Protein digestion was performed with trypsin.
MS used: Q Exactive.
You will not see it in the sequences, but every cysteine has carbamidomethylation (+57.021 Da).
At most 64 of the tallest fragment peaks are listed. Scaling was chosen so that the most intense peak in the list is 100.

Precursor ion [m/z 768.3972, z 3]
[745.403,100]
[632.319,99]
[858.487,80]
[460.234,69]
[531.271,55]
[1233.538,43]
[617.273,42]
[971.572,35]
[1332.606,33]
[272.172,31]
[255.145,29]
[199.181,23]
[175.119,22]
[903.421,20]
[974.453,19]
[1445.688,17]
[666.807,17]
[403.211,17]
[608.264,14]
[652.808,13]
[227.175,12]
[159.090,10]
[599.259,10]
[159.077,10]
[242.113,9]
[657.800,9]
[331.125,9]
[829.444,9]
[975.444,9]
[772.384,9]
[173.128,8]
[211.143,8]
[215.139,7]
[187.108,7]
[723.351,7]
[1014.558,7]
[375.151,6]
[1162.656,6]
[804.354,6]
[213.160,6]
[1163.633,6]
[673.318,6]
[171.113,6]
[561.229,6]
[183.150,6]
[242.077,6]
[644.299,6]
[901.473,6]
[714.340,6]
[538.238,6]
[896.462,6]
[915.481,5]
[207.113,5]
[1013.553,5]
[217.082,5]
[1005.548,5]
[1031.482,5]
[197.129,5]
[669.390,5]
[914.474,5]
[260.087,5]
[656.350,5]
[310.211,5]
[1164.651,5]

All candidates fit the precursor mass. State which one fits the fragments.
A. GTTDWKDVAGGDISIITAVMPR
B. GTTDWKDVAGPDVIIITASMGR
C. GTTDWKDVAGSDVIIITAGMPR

C
b and y ions that find a matching peak: 10 for A, 8 for B and 22 for C.

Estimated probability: 0.99
Peak assignments: 159.077 is b2; 159.090 is immonium W; 171.113 is int VA; 175.119 is y1; 197.129 is int IT-H2O; 199.181 is int II-CO; 213.160 is int VI; 215.139 is int IT; 217.082 is int TD; 227.175 is int II; 242.077 is int GSD-H2O; 242.113 is b3-H2O; 255.145 is y2-NH3; 260.087 is int GSD; 272.172 is y2; 331.125 is int AGSD; 375.151 is b4; 403.211 is y3; 460.234 is y4; 531.271 is y5; 561.229 is b5; 608.264 is b12-H2O^2; 617.273 is b12^2; 632.319 is y6; 657.800 is b13-H2O^2; 666.807 is b13^2; 714.340 is b14-H2O^2; 723.351 is b14^2; 745.403 is y7; 804.354 is b7; 858.487 is y8; 903.421 is b8; 971.572 is y9; 974.453 is b9; 1031.482 is b10; 1233.538 is b12; 1332.606 is b13; 1445.688 is b14